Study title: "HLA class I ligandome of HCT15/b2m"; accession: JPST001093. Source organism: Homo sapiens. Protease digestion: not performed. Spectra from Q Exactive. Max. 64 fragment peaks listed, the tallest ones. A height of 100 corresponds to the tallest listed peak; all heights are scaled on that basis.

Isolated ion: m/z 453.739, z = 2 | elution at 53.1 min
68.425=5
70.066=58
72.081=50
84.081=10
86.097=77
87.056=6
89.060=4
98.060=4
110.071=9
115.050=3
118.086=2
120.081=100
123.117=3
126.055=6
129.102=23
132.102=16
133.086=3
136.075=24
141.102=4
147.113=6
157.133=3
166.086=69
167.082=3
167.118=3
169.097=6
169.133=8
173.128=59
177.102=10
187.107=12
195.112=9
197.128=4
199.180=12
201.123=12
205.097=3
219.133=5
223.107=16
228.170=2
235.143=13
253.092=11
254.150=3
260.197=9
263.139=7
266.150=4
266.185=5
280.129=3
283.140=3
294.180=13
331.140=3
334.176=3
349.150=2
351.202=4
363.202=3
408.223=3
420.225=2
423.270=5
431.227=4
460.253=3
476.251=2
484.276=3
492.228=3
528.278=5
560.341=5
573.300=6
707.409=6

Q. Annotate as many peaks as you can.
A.
166.086	y1 +F
223.107	y2 +G
280.129	y3 +G
476.251	y5 +PV
573.300	y6 +P
263.139	b2 +VY
334.176	b3 +A
431.227	b4 +P
528.278	b5 +P
205.097	y2-H2O
235.143	a2
87.056	internal GG-CO
115.050	internal GG
141.102	internal AP-CO
167.118	internal PP-CO
169.097	internal AP
169.133	internal PV-CO
195.112	internal PP
197.128	internal PV
254.150	internal PVG
266.150	internal APP
294.180	internal PPV
351.202	internal PPVG
408.223	internal PPVGG
70.066	imm(P)
72.081	imm(V)
120.081	imm(F)
136.075	imm(Y)

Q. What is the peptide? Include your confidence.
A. {"VYAPPVGGF": "high"}

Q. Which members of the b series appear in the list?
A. b2, b3, b4 and b5.